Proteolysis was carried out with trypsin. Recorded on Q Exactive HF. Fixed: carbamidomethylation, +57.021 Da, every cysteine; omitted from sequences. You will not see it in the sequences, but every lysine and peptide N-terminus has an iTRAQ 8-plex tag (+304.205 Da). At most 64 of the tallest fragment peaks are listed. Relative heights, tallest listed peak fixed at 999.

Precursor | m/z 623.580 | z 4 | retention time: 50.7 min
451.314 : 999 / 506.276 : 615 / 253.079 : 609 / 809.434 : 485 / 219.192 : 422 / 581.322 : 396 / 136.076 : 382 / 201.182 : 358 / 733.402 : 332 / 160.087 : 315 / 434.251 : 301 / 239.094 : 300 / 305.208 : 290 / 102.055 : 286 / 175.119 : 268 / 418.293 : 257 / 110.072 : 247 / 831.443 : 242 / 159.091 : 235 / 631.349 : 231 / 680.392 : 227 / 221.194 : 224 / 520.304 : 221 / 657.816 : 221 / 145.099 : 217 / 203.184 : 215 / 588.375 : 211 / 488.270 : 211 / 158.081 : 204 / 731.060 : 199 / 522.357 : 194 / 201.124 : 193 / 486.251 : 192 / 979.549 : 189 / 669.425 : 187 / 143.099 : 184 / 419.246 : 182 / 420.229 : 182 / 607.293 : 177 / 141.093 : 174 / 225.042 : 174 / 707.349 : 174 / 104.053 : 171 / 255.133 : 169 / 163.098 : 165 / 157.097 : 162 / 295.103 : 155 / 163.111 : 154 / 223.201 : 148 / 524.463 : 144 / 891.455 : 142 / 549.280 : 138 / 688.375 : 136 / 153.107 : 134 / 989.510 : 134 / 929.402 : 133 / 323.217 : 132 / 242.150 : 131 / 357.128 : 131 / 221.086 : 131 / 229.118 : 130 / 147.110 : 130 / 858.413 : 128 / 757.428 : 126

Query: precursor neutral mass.
The value is 2490.291 Da, the product of (m/z − 1.00728) and 4.

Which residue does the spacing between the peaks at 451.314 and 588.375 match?
Here the gap is 137.061, a match for histidine (H) with its residue mass of 137.059.

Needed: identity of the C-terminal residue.
Residue: lysine (K).

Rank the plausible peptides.
EFVEIGVVTSMEYDHK - confident, 99%

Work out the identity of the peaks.
m/z 102.055: imm. E
m/z 104.053: imm. M
m/z 110.072: imm. H
m/z 136.076: imm. Y
m/z 434.251: b1
m/z 451.314: y1
m/z 581.322: b2
m/z 588.375: y2
m/z 607.293: y7^2
m/z 657.816: y8^2
m/z 680.392: b3
m/z 707.349: y9^2
m/z 809.434: b4
m/z 979.549: b6

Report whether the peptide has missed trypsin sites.
No missed sites.

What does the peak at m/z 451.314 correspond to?
m/z 451.314 is y1: the last residue (K), charge 1+.

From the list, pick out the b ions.
b1, b2, b3, b4 and b6.